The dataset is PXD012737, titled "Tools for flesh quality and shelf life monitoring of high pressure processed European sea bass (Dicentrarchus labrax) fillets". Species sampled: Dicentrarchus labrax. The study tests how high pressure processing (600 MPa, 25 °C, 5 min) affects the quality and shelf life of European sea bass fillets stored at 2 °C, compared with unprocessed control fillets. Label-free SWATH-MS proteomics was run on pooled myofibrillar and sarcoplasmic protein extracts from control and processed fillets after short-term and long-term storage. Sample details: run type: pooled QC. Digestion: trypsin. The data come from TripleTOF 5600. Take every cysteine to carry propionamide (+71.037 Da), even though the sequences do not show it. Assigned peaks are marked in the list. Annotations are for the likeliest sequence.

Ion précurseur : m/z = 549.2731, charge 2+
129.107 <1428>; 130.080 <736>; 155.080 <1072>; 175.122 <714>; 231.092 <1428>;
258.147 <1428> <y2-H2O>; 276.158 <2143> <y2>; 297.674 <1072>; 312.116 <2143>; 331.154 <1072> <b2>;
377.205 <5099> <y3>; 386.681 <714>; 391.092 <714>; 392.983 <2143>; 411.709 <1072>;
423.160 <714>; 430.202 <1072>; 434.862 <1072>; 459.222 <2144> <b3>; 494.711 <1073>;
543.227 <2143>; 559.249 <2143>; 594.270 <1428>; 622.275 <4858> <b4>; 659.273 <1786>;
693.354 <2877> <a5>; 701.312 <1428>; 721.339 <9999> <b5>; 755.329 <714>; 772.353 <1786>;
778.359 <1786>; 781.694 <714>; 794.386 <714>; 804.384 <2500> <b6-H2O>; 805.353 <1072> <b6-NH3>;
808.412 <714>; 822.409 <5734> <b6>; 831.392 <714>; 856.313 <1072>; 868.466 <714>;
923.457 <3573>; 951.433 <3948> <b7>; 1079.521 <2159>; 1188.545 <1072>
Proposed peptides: {"RCQYVTEK": "99%"}
Modifications: only the fixed ones; Elemental formula: C46H76N14O15S; Theoretical neutral mass: 1096.5335 Da; Matched intensity: 51%; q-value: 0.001